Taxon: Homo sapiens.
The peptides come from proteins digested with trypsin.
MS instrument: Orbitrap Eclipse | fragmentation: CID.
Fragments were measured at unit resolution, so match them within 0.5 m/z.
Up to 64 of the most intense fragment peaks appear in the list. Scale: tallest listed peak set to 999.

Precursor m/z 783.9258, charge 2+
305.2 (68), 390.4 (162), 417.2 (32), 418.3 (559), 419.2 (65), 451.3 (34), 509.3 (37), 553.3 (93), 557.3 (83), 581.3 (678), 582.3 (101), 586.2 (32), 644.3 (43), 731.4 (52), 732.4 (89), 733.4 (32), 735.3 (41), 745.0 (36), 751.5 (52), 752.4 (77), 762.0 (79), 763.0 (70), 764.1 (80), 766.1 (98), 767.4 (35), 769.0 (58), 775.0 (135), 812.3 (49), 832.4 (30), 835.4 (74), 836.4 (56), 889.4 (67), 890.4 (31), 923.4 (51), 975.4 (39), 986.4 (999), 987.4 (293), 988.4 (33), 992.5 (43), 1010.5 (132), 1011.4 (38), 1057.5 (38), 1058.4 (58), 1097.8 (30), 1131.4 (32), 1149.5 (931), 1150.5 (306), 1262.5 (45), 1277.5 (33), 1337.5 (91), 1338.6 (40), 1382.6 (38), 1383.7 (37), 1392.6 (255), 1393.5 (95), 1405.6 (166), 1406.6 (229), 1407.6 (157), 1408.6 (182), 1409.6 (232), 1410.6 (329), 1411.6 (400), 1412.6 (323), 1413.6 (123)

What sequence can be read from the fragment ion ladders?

Precursor m/z 783.9258 at 2+ works out to 1565.837 Da neutral mass.

y ions: C-terminus first, starting mass water plus a proton (19.018):
y? 557.3: +538.3 = an unassigned stretch
y? 644.3: +87.0 = S
y? 731.4: +87.1 = S
y? 832.4: +101.0 = T
y? 889.4: +57.0 = G
y? 986.4: +97.0 = P
y? 1149.5: +163.1 = Y
The gap from the last y ion to the whole peptide (MH+) is 417.3, which corresponds to L/I with the terminal +304.21

b series, N-terminal residue first, counted from a proton (1.007):
b1 418.3: +417.3 = L/I with the terminal +304.21
b2 581.3: +163.0 = Y
b4 735.3: +154.0 = tentatively G + P, order unknown
b5 836.4: +101.1 = T
b6 923.4: +87.0 = S
b7 1010.5: +87.1 = S
b? 1277.5: +267.0 = an unassigned stretch
b? 1392.6: +115.1 = D
Remainder from the last b ion to MH+ minus water: 156.2 = R

Putting the steps together: (+304.21)-LYPGTSS[267.0 Da]DR. This is not a full sequence. L stands for leucine or isoleucine, which have the same mass.

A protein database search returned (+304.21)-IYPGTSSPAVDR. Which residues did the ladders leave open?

PAV accounts for the 267.0 gap (calc. 267.158).
Peptide mass: 1565.837 Da (calculated).

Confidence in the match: 99%
Assigned peaks: y5 557.3, y6 644.3, y7 731.4, y8 832.4, y9 889.4, y10 986.4, y11 1149.5, b1 418.3, b2 581.3, b4 735.3, b5 836.4, b6 923.4, b7 1010.5, b10 1277.5, b11 1392.6, y11-H2O 1131.4, b7-H2O 992.5, a1 390.4, a2 553.3, p-H2O++ 775.0, b1 isotope 419.2, b2 isotope 582.3, y9 isotope 890.4, y10 isotope 987.4, b7 isotope 1011.4, y11 isotope 1150.5, b11 isotope 1393.5